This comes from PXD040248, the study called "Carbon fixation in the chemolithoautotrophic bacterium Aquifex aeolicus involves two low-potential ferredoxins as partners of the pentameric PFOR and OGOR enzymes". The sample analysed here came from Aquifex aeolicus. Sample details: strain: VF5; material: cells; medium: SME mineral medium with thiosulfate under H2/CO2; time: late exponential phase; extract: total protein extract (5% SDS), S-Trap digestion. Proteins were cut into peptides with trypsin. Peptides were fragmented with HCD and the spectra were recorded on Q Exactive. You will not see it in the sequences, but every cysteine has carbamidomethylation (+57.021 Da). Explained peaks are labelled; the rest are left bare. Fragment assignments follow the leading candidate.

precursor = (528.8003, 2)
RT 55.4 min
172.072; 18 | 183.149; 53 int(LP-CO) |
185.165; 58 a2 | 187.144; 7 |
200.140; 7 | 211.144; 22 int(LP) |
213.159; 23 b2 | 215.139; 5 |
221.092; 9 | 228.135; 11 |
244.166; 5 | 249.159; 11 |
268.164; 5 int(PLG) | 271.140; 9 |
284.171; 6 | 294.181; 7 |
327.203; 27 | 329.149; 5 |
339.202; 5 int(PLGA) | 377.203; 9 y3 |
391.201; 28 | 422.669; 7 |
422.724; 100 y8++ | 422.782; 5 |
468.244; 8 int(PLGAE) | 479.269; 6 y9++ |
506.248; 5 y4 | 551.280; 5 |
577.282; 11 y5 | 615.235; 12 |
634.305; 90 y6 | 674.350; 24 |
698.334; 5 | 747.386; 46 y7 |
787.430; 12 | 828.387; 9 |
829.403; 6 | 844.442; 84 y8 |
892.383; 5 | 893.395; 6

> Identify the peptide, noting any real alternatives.
VLPLGAETEK
Conf.: secure, 99%
Next best: none close